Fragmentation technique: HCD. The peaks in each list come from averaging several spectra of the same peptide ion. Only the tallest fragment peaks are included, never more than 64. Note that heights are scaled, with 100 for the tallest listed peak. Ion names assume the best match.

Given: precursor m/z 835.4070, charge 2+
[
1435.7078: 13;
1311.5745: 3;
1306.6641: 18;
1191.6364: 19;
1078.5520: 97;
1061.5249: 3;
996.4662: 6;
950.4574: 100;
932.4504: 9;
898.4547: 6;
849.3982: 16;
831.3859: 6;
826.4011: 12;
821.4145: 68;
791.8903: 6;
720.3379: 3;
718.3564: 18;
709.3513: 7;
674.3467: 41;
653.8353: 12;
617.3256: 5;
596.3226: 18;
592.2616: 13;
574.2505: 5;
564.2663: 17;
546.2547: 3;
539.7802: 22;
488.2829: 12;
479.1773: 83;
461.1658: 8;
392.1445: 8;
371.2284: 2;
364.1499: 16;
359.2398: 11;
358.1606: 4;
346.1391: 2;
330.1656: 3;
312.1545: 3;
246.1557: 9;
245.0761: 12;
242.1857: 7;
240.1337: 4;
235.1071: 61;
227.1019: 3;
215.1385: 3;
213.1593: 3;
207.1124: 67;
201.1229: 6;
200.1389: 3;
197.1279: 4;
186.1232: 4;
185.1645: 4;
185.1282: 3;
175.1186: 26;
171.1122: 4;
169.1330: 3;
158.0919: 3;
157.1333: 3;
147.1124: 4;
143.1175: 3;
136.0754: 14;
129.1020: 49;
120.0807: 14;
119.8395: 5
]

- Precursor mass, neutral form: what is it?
  1668.799 Da, obtained as 2 × (m/z − 1.00728).

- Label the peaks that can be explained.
  y1 = 175.12, y2 = 246.16, y3 = 359.24, y4 = 488.28, y5 = 617.33, y6 = 674.35, y7 = 821.41, y8 = 950.46, y9 = 1078.55, y9^2 = 539.78, y10 = 1191.64, y10^2 = 596.32, y11 = 1306.66, y11^2 = 653.84, y12 = 1435.71, y12^2 = 718.36, y13^2 = 791.89, b2 = 235.11, b3 = 364.15, b4 = 479.18, b5 = 592.26, b7 = 849.40, b8 = 996.47, b11 = 1311.57, y1-NH3 = 158.09, y8-H2O = 932.45, y9-NH3 = 1061.52, y12-H2O^2 = 709.35, b3-H2O = 346.14, b4-H2O = 461.17, b5-H2O = 574.25, b7-H2O = 831.39, a2 = 207.11, a5 = 564.27, parent-H2O^2 = 826.40, int IA-CO = 157.13, int IA = 185.13, int IK = 242.19, int ED = 245.08, int EDI = 358.16, int IKE = 371.23, int FED = 392.14, imm. F = 120.08

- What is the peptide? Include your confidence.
  #1 SFEDIKEFGEEIAR [0.99]

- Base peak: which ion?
  Ion: y8. m/z: 950.4574. Corresponds to the last 8 residues (EFGEEIAR), charge 1+.